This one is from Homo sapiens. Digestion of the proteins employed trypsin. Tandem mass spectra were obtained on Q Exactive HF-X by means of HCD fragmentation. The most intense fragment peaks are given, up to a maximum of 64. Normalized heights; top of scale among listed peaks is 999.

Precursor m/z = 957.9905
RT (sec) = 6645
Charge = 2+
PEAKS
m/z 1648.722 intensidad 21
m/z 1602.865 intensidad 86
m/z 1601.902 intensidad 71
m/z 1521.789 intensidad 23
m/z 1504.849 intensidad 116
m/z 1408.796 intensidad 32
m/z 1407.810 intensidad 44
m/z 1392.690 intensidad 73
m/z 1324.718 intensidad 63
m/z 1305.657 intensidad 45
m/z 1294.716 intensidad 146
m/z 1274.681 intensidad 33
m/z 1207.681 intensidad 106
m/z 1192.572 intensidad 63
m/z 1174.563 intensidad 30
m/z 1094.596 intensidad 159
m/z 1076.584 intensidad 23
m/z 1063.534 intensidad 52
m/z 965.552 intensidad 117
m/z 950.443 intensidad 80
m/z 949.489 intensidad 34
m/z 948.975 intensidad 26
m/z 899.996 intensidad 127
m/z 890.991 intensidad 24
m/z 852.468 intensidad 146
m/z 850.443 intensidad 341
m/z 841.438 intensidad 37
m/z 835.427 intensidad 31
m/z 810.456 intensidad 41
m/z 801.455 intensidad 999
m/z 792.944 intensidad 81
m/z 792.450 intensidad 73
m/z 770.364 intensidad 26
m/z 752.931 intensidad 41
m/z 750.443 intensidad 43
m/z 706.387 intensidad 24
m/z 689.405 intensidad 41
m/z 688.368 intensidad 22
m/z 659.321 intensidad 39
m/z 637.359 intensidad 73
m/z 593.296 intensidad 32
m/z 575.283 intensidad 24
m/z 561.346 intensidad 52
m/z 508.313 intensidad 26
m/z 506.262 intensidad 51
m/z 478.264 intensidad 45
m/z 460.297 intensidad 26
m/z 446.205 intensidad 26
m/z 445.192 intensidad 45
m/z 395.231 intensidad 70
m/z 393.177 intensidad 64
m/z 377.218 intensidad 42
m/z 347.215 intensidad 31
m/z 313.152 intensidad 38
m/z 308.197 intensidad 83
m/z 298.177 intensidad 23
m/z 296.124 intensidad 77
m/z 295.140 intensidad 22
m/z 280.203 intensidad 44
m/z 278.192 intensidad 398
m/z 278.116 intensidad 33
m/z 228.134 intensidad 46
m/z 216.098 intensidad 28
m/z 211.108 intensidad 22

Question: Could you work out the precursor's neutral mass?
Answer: In daltons, 1913.966, from (m/z − 1.00728) × 2.

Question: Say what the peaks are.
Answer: 278.192 -> y2; 445.192 -> y3; 659.321 -> y5; 950.443 -> y7; 1063.534 -> y8; 1192.572 -> y9; 1305.657 -> y10; 1392.690 -> y11; 850.443 -> y14^2; 216.098 -> b2; 313.152 -> b3; 347.215 -> y3-H3PO4; 460.297 -> y4-H3PO4; 561.346 -> y5-H3PO4; 689.405 -> y6-H3PO4; 852.468 -> y7-H3PO4; 965.552 -> y8-H3PO4; 1094.596 -> y9-H3PO4; 1174.563 -> y9-H2O; 1207.681 -> y10-H3PO4; 1294.716 -> y11-H3PO4; 1504.849 -> y13-H3PO4; 752.931 -> y13-H3PO4^2; 1601.902 -> y14-H3PO4; 801.455 -> y14-H3PO4^2; 841.438 -> y14-H2O^2; 295.140 -> b3-H2O; 296.124 -> b3-NH3; 393.177 -> b4-NH3; 506.262 -> b5-NH3; 593.296 -> b6-NH3; 835.427 -> b8-NH3; 948.975 -> parent-H2O^2; 298.177 -> internal PLS; 308.197 -> internal PPL; 395.231 -> internal SPPL; 508.313 -> internal PPLSL; 637.359 -> internal PPLSLE

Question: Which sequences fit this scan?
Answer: QSPPLSLEIYQTLS(ph)PR(+6) - firm

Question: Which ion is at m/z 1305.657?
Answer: The identity of the m/z 1305.657 peak is y10: the last 10 residues (LEIYQTLSPR), charge 1+.

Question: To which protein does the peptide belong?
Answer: Stromal interaction molecule 2 (STIM2, Q9P246), residues 608 to 623.

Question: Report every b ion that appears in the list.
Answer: b2 and b3.